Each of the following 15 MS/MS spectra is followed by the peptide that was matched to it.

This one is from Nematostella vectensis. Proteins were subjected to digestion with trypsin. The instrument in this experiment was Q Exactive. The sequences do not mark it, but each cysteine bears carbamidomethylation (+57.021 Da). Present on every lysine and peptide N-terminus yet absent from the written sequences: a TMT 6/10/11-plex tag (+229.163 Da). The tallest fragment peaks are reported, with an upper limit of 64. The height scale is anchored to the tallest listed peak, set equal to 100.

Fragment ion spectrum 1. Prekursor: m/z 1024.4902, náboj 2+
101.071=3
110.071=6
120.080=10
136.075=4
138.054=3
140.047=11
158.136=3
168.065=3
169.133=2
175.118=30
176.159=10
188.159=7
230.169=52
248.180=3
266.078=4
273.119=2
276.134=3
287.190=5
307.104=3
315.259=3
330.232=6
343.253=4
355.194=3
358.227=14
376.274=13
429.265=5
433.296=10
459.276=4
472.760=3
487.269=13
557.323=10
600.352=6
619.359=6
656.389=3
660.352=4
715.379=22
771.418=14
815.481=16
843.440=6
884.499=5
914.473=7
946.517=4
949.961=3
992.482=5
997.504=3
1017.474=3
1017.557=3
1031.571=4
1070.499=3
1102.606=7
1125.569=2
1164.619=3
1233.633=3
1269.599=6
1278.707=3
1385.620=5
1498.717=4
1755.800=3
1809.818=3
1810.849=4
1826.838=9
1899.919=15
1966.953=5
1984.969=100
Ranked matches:
  GAELDQAM(ox)QFFQFDR | confident
Chemical formula: C88[13C]4H135N22[15N]O28S; Calculated mass: 2046.9672 Da; Bond coverage: 8 of 14; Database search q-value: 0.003; Residues the ladder does not order: M8-D14
Fragment assignments: 101.071 [imm(Q)]; 120.080 [imm(F)]; 175.118 [y1+]; 230.169 [cleaved tag]; 273.119 [y2-NH3+]; 287.190 [b1+]; 330.232 [a2+]; 358.227 [b2+]; 459.276 [a3+]; 487.269 [b3+]; 600.352 [b4+]; 715.379 [b5+]; 843.440 [b6+]; 914.473 [b7+]; 992.482 [prec-CH4SO++]; 1070.499 [y8-CH4SO+]; 1125.569 [b9-CH4SO+]; 1269.599 [y10-CH4SO+]

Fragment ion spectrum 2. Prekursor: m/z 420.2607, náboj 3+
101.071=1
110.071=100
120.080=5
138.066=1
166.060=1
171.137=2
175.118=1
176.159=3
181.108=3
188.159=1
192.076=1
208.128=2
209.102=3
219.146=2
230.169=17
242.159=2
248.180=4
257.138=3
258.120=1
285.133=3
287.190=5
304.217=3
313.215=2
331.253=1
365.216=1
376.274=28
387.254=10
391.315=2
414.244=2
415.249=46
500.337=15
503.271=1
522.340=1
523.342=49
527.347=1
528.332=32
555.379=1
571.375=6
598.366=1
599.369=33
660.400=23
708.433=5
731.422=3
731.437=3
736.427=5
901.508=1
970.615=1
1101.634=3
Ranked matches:
  GQIAHFK | confident
Chemical formula: C53[13C]8H97N13[15N]2O13; Calculated mass: 1257.7599 Da; Bond coverage: 6 of 6; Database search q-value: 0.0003; Residues the ladder does not order: none
Fragment assignments: 101.071 [imm(Q)]; 110.071 [imm(H)]; 120.080 [imm(F)]; 181.108 [AH-CO internal]; 209.102 [AH internal]; 230.169 [cleaved tag]; 257.138 [HF-CO internal]; 285.133 [HF internal]; 287.190 [b1+]; 376.274 [y1+]; 387.254 [a2+]; 415.249 [b2+]; 500.337 [a3+]; 523.342 [y2+]; 528.332 [b3+]; 571.375 [a4+]; 599.369 [b4+]; 660.400 [y3+]; 708.433 [a5+]; 731.437 [y4+]; 736.427 [b5+]

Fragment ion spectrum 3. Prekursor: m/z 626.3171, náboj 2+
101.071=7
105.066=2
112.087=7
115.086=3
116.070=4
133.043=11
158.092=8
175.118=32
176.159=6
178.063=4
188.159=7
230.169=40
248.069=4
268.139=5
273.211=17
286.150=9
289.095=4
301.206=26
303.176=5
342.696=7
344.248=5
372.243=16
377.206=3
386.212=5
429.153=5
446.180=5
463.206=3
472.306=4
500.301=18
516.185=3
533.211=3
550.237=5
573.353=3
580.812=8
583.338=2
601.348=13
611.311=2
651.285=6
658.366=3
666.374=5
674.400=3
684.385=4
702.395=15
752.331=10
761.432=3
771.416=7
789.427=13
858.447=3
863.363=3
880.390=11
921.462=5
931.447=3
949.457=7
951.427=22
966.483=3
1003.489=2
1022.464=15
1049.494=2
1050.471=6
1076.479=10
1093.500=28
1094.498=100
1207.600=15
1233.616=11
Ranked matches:
  AAQTTSCQR | confident
Chemical formula: C46[13C]4H87N16[15N]O18S; Calculated mass: 1250.6240 Da; Bond coverage: 8 of 8; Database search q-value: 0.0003; Residues the ladder does not order: none
Fragment assignments: 101.071 [imm(Q)]; 112.087 [imm(R-NH3)]; 133.043 [imm(C(cam))]; 158.092 [y1-NH3+]; 175.118 [y1+]; 230.169 [cleaved tag]; 248.069 [SC internal]; 273.211 [a1+]; 286.150 [y2-NH3+]; 289.095 [CQ internal]; 301.206 [b1+]; 303.176 [y2+]; 344.248 [a2+]; 372.243 [b2+]; 446.180 [y3-NH3+]; 463.206 [y3+]; 472.306 [a3+]; 500.301 [b3+]; 533.211 [y4-NH3+]; 550.237 [y4+]; 573.353 [a4+]; 583.338 [b4-H2O+]; 601.348 [b4+]; 651.285 [y5+]; 674.400 [a5+]; 684.385 [b5-H2O+]; 702.395 [b5+]; 752.331 [y6+]; 761.432 [a6+]; 771.416 [b6-H2O+]; 789.427 [b6+]; 863.363 [y7-NH3+]; 880.390 [y7+]; 921.462 [a7+]; 931.447 [b7-H2O+]; 949.457 [b7+]; 951.427 [y8+]

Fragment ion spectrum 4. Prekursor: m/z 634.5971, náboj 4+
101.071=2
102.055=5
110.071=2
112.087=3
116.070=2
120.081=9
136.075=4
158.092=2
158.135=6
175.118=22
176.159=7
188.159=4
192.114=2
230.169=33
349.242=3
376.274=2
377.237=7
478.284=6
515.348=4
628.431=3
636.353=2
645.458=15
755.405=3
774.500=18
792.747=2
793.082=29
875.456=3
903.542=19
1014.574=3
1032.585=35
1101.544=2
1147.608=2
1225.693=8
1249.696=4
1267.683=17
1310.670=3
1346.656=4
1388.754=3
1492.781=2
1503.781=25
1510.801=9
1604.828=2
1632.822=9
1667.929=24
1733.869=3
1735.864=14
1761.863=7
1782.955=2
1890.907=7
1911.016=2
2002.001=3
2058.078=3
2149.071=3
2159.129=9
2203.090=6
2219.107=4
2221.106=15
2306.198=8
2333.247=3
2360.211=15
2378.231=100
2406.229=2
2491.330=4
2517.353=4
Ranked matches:
  FTFQDKYDEEELKR | confident
Chemical formula: C107[13C]12H182N23[15N]3O34; Calculated mass: 2534.3625 Da; Bond coverage: 12 of 13; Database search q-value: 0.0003; Residues the ladder does not order: L12-K13
Fragment assignments: 101.071 [imm(Q)]; 102.055 [imm(E)]; 112.087 [imm(R-NH3)]; 120.081 [imm(F)]; 136.075 [imm(Y)]; 158.092 [y1-NH3+]; 175.118 [y1+]; 230.169 [cleaved tag]; 349.242 [a1+]; 377.237 [b1+]; 478.284 [b2+]; 515.348 [y2-NH3+]; 628.431 [y3-NH3+]; 636.353 [DKY internal]; 645.458 [y3+]; 774.500 [y4+]; 903.542 [y5+]; 1014.574 [y6-H2O+]; 1032.585 [y6+]; 1147.608 [y7+]; 1225.693 [b6+]; 1310.670 [y8+]; 1388.754 [b7+]; 1503.781 [b8+]; 1604.828 [a9+]; 1632.822 [b9+]; 1667.929 [y9+]; 1733.869 [a10+]; 1761.863 [b10+]; 1782.955 [y10+]; 1890.907 [b11+]; 1911.016 [y11+]; 2058.078 [y12+]; 2159.129 [y13+]

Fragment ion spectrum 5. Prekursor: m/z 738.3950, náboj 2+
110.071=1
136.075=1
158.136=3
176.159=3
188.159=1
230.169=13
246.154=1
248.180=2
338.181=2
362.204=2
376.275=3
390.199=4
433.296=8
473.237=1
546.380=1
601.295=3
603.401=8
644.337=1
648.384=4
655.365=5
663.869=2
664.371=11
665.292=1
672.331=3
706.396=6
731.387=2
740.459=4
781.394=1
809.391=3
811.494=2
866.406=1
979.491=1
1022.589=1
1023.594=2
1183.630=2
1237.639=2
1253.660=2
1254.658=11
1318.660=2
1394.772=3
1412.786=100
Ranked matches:
  CM(ox)QAHGIGK | fairly confident
Chemical formula: C56[13C]8H108N16[15N]2O17S2; Calculated mass: 1474.7790 Da; Bond coverage: 7 of 8; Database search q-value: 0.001; Residues the ladder does not order: M2-Q3
Fragment assignments: 110.071 [imm(H)]; 230.169 [cleaved tag]; 362.204 [a1+]; 376.275 [y1+]; 390.199 [b1+]; 433.296 [y2+]; 473.237 [b2-CH4SO+]; 546.380 [y3+]; 601.295 [b3-CH4SO+]; 603.401 [y4+]; 665.292 [b3+]; 672.331 [b4-CH4SO+]; 706.396 [prec-CH4SO++]; 740.459 [y5+]; 809.391 [b5-CH4SO+]; 811.494 [y6+]; 866.406 [b6-CH4SO+]; 979.491 [b7-CH4SO+]; 1022.589 [y8-CH4SO+]

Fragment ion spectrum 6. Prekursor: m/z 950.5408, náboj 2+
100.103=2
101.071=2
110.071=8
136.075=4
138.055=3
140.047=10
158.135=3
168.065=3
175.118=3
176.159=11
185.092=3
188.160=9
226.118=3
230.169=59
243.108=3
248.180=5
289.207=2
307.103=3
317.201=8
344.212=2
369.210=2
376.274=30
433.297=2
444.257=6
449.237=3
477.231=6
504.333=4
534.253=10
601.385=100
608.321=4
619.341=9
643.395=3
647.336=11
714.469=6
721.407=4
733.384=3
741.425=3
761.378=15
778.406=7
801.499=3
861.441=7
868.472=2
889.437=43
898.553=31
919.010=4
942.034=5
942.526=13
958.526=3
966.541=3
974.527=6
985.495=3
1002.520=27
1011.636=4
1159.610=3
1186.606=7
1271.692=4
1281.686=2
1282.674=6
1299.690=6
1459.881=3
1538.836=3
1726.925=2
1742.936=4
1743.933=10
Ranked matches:
  SCGLNQLPSIPQK | confident
Chemical formula: C77[13C]8H144N20[15N]2O24S; Calculated mass: 1899.0654 Da; Bond coverage: 12 of 12; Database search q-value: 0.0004; Residues the ladder does not order: none
Fragment assignments: 101.071 [imm(Q)]; 185.092 [PS internal]; 226.118 [PQ internal]; 230.169 [cleaved tag]; 243.108 [NQ internal]; 289.207 [a1+]; 317.201 [b1+]; 376.274 [y1+]; 449.237 [a2+]; 477.231 [b2+]; 504.333 [y2+]; 534.253 [b3+]; 601.385 [y3+]; 619.341 [a4+]; 647.336 [b4+]; 714.469 [y4+]; 733.384 [a5+]; 761.378 [b5+]; 801.499 [y5+]; 861.441 [a6+]; 889.437 [b6+]; 898.553 [y6+]; 974.527 [a7+]; 985.495 [b7-NH3+]; 1002.520 [b7+]; 1011.636 [y7+]; 1186.606 [b9+]; 1271.692 [a10+]; 1281.686 [b10-H2O+]; 1299.690 [b10+]

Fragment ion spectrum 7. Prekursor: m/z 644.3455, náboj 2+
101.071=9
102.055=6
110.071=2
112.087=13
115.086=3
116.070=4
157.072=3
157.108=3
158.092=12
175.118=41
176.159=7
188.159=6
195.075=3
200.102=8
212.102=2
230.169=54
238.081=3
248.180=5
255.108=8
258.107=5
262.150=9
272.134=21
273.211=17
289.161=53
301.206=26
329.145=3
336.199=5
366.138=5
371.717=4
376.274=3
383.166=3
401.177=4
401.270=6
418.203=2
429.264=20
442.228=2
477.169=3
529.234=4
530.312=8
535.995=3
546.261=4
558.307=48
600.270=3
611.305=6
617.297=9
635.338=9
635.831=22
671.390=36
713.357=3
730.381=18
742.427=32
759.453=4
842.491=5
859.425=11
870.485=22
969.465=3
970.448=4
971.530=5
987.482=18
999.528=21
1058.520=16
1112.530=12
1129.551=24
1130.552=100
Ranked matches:
  AQEIAQENR | confident
Chemical formula: C50[13C]4H91N16[15N]O19; Calculated mass: 1286.6782 Da; Bond coverage: 8 of 8; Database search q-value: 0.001; Residues the ladder does not order: none
Fragment assignments: 101.071 [imm(Q)]; 102.055 [imm(E)]; 112.087 [imm(R-NH3)]; 157.108 [y1-H2O+]; 158.092 [y1-NH3+]; 175.118 [y1+]; 200.102 [AQ internal]; 230.169 [cleaved tag]; 258.107 [QE internal]; 272.134 [y2-NH3+]; 273.211 [a1+]; 289.161 [y2+]; 301.206 [b1+]; 329.145 [AQE internal]; 401.177 [y3-NH3+]; 401.270 [a2+]; 418.203 [y3+]; 429.264 [b2+]; 442.228 [QEIA internal]; 529.234 [y4-NH3+]; 530.312 [a3+]; 546.261 [y4+]; 558.307 [b3+]; 600.270 [y5-NH3+]; 617.297 [y5+]; 635.338 [prec-H2O++]; 635.831 [prec-NH3++]; 671.390 [b4+]; 713.357 [y6-NH3+]; 730.381 [y6+]; 742.427 [b5+]; 842.491 [a6+]; 859.425 [y7+]; 870.485 [b6+]; 969.465 [y8-H2O+]; 970.448 [y8-NH3+]; 971.530 [a7+]; 987.482 [y8+]; 999.528 [b7+]

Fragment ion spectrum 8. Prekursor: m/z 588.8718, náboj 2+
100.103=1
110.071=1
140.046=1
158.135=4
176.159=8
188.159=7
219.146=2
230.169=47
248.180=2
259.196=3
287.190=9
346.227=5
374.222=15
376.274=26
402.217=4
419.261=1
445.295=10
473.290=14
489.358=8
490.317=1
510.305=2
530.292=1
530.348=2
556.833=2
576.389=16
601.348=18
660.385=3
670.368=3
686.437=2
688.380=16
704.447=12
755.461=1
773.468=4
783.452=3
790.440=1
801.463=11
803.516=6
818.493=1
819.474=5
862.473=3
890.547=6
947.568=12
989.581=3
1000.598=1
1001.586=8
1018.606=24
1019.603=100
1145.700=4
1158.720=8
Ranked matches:
  GSVQSLK | confident
Chemical formula: C46[13C]8H95N11[15N]2O15; Calculated mass: 1175.7280 Da; Bond coverage: 6 of 6; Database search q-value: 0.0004; Residues the ladder does not order: none
Fragment assignments: 230.169 [cleaved tag]; 259.196 [a1+]; 287.190 [b1+]; 346.227 [a2+]; 374.222 [b2+]; 376.274 [y1+]; 445.295 [a3+]; 473.290 [b3+]; 489.358 [y2+]; 576.389 [y3+]; 601.348 [b4+]; 660.385 [a5+]; 670.368 [b5-H2O+]; 686.437 [y4-H2O+]; 688.380 [b5+]; 704.447 [y4+]; 773.468 [a6+]; 783.452 [b6-H2O+]; 801.463 [b6+]; 803.516 [y5+]; 890.547 [y6+]

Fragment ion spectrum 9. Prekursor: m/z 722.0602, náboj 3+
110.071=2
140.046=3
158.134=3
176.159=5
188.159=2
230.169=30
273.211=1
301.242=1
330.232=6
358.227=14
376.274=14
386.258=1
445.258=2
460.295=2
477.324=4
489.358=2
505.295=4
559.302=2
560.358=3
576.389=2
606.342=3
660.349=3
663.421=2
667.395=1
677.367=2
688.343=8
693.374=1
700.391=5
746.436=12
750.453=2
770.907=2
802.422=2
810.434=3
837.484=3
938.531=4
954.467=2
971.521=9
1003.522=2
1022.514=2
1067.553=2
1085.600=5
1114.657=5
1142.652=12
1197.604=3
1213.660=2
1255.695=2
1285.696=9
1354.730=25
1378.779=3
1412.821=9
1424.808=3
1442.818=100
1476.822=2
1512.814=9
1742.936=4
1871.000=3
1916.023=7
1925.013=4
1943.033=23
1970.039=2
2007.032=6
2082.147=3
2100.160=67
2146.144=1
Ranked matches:
  QSNEPKPDWM(ox)TK | confident
Chemical formula: C87[13C]12H157N20[15N]3O28S; Calculated mass: 2163.1603 Da; Bond coverage: 9 of 11; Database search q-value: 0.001; Residues the ladder does not order: P5-K6, P7-D8
Fragment assignments: 230.169 [cleaved tag]; 330.232 [a1+]; 358.227 [b1+]; 376.274 [y1+]; 445.258 [b2+]; 460.295 [y2-NH3+]; 477.324 [y2+]; 559.302 [b3+]; 560.358 [y3-CH4SO+]; 606.342 [y3-H2O+]; 660.349 [a4+]; 667.395 [PKPD internal]; 688.343 [b4+]; 746.436 [y4-CH4SO+]; 770.907 [b9++]; 810.434 [y4+]; 1022.514 [y6+]; 1114.657 [a6+]; 1142.652 [b6+]; 1354.730 [b8+]; 1412.821 [y8-CH4SO+]; 1476.822 [y8+]; 1742.936 [y11-CH4SO+]

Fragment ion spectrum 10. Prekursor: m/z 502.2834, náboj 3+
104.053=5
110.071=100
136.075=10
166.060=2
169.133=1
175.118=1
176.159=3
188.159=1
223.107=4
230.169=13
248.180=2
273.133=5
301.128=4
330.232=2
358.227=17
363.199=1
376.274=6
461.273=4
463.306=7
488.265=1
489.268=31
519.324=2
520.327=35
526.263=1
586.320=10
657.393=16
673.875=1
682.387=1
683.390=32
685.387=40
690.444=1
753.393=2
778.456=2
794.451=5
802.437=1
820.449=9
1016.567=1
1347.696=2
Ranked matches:
  QMPVHYGSK | confident
Chemical formula: C62[13C]8H111N15[15N]2O17S; Calculated mass: 1503.8274 Da; Bond coverage: 8 of 8; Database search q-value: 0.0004; Residues the ladder does not order: none
Fragment assignments: 104.053 [imm(M)]; 110.071 [imm(H)]; 136.075 [imm(Y)]; 230.169 [cleaved tag]; 273.133 [HY-CO internal]; 301.128 [HY internal]; 330.232 [a1+]; 358.227 [b1+]; 376.274 [y1+]; 461.273 [a2+]; 463.306 [y2+]; 489.268 [b2+]; 520.327 [y3+]; 586.320 [b3+]; 657.393 [a4+]; 683.390 [y4+]; 685.387 [b4+]; 802.437 [y5-H2O+]; 820.449 [y5+]; 1016.567 [y7+]

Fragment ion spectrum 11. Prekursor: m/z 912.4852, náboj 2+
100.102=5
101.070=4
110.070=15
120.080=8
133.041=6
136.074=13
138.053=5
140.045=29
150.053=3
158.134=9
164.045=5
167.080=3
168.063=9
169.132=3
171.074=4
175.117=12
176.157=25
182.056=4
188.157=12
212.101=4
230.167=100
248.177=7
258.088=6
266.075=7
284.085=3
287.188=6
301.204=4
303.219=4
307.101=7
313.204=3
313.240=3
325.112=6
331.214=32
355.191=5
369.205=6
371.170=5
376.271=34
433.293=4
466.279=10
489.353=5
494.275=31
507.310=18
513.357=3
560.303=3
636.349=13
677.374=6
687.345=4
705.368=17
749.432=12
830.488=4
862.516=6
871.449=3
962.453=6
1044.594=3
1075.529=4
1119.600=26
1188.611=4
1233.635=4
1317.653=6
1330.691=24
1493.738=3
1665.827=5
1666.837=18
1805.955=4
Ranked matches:
  TYPNPCILEMK | confident
Chemical formula: C76[13C]8H136N16[15N]2O22S2; Calculated mass: 1822.9727 Da; Bond coverage: 9 of 10; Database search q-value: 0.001; Residues the ladder does not order: P5-C6
Fragment assignments: 133.041 [imm(C(cam))]; 136.074 [imm(Y)]; 212.101 [PN internal]; 230.167 [cleaved tag]; 258.088 [PC internal]; 303.219 [a1+]; 331.214 [b1+]; 371.170 [PCI internal]; 376.271 [y1+]; 466.279 [a2+]; 494.275 [b2+]; 507.310 [y2+]; 560.303 [y7++]; 636.349 [y3+]; 677.374 [a4+]; 705.368 [b4+]; 749.432 [y4+]; 862.516 [y5+]; 962.453 [b6+]; 1075.529 [b7+]; 1119.600 [y7+]; 1188.611 [b8+]; 1233.635 [y8+]; 1317.653 [b9+]; 1330.691 [y9+]; 1493.738 [y10+]

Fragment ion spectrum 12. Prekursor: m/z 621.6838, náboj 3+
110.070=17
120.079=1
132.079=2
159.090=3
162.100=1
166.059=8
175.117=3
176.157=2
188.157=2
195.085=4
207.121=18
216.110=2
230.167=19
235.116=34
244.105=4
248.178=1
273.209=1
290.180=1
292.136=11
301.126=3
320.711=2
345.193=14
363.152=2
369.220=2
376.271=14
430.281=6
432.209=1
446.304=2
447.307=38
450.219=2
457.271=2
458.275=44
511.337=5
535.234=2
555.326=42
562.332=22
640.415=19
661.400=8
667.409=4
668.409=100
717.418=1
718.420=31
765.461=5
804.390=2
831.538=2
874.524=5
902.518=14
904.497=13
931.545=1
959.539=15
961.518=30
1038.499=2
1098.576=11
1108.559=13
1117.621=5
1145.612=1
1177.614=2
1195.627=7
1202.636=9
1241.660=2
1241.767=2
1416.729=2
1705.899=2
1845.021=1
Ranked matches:
  DIPIPHGWGVDAK | confident
Chemical formula: C81[13C]8H137N19[15N]2O22; Calculated mass: 1862.0456 Da; Bond coverage: 12 of 12; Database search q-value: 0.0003; Residues the ladder does not order: none
Fragment assignments: 110.070 [imm(H)]; 159.090 [imm(W)]; 195.085 [HG internal]; 207.121 [PH-CO internal]; 216.110 [GW-CO internal]; 230.167 [cleaved tag]; 235.116 [PH internal]; 244.105 [GW internal]; 292.136 [PHG internal]; 301.126 [GWG internal]; 345.193 [b1+]; 376.271 [y1+]; 430.281 [a2+]; 447.307 [y2+]; 458.275 [b2+]; 535.234 [PHGWG internal]; 555.326 [b3+]; 562.332 [y3+]; 640.415 [a4+]; 661.400 [y4+]; 668.409 [b4+]; 718.420 [y5+]; 765.461 [b5+]; 874.524 [a6+]; 902.518 [b6+]; 904.497 [y6+]; 931.545 [a7+]; 959.539 [b7+]; 961.518 [y7+]; 1098.576 [y8+]; 1117.621 [a8+]; 1145.612 [b8+]; 1177.614 [y9-H2O+]; 1195.627 [y9+]; 1202.636 [b9+]; 1416.729 [b11+]

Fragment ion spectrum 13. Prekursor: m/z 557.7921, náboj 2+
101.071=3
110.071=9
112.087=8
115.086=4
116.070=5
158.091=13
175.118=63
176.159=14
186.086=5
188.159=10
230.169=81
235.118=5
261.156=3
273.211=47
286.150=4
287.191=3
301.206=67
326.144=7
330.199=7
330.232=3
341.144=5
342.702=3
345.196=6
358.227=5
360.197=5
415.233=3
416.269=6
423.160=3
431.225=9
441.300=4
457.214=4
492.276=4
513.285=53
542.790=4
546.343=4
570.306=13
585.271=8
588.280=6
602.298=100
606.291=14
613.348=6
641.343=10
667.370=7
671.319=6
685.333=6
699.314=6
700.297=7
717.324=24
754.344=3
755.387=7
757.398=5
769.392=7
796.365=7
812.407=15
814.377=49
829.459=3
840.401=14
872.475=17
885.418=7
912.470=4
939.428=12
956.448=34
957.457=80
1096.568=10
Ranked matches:
  APDGANGQR | confident
Chemical formula: C42[13C]4H76N15[15N]O16; Calculated mass: 1113.5730 Da; Bond coverage: 8 of 8; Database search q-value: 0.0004; Residues the ladder does not order: none
Fragment assignments: 101.071 [imm(Q)]; 112.087 [imm(R-NH3)]; 158.091 [y1-NH3+]; 175.118 [y1+]; 186.086 [AN internal]; 230.169 [cleaved tag]; 273.211 [a1+]; 286.150 [y2-NH3+]; 301.206 [b1+]; 341.144 [PDGA internal]; 360.197 [y3+]; 457.214 [y4-NH3+]; 513.285 [b3+]; 570.306 [b4+]; 585.271 [y6-NH3+]; 602.298 [y6+]; 613.348 [a5+]; 641.343 [b5+]; 699.314 [y7-H2O+]; 700.297 [y7-NH3+]; 717.324 [y7+]; 755.387 [b6+]; 796.365 [y8-H2O+]; 812.407 [b7+]; 814.377 [y8+]

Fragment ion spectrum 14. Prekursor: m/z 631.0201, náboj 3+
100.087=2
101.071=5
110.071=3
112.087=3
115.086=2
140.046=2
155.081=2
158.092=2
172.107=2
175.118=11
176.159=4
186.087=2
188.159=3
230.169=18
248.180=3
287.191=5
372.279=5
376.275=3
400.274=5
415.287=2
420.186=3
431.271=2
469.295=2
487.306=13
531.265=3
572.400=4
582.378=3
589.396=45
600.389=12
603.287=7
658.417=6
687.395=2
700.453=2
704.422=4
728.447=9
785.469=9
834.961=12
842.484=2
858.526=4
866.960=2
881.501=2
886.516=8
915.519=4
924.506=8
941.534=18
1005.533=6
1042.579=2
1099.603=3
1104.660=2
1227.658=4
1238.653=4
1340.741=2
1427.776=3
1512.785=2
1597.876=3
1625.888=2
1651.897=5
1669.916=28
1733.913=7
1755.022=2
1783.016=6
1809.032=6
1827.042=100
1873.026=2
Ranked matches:
  GLSIQGTPGM(ox)DGKR | confident
Chemical formula: C74[13C]8H141N21[15N]2O25S; Calculated mass: 1890.0399 Da; Bond coverage: 10 of 13; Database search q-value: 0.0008; Residues the ladder does not order: P8-M10, G12-K13
Fragment assignments: 101.071 [imm(Q)]; 112.087 [imm(R-NH3)]; 158.092 [y1-NH3+]; 175.118 [y1+]; 230.169 [cleaved tag]; 287.191 [b1+]; 372.279 [a2+]; 400.274 [b2+]; 469.295 [b3-H2O+]; 487.306 [b3+]; 582.378 [b4-H2O+]; 589.396 [y3+]; 600.389 [b4+]; 687.395 [y4-NH3+]; 700.453 [a5+]; 704.422 [y4+]; 728.447 [b5+]; 785.469 [b6+]; 858.526 [a7+]; 886.516 [b7+]; 941.534 [y7-CH4SO+]; 1005.533 [y7+]; 1042.579 [y8-CH4SO+]; 1099.603 [y9-CH4SO+]; 1227.658 [y10-CH4SO+]; 1238.653 [b11-CH4SO+]; 1340.741 [y11-CH4SO+]; 1427.776 [y12-CH4SO+]

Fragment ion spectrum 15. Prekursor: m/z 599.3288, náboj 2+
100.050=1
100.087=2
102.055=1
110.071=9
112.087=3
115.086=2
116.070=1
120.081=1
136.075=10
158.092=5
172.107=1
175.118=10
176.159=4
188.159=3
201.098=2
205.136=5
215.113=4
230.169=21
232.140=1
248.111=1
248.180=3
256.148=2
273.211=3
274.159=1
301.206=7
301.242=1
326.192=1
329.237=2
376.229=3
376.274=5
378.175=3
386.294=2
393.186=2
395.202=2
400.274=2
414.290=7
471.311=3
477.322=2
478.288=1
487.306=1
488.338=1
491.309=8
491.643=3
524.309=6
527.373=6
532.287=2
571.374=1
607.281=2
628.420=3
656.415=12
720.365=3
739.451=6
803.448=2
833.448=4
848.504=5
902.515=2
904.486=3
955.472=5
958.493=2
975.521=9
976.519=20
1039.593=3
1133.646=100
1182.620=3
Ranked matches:
  ALLEM(ox)YGR | confident
Chemical formula: C50[13C]4H89N12[15N]O15S; Calculated mass: 1196.6426 Da; Bond coverage: 7 of 7; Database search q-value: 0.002; Residues the ladder does not order: none
Fragment assignments: 102.055 [imm(E)]; 112.087 [imm(R-NH3)]; 136.075 [imm(Y)]; 158.092 [y1-NH3+]; 175.118 [y1+]; 215.113 [y2-NH3+]; 230.169 [cleaved tag]; 232.140 [y2+]; 273.211 [a1+]; 301.206 [b1+]; 378.175 [y3-NH3+]; 386.294 [a2+]; 395.202 [y3+]; 414.290 [b2+]; 527.373 [b3+]; 607.281 [y5-CH4SO+]; 628.420 [a4+]; 656.415 [b4+]; 720.365 [y6-CH4SO+]; 739.451 [b5-CH4SO+]; 803.448 [b5+]; 833.448 [y7-CH4SO+]; 902.515 [b6-CH4SO+]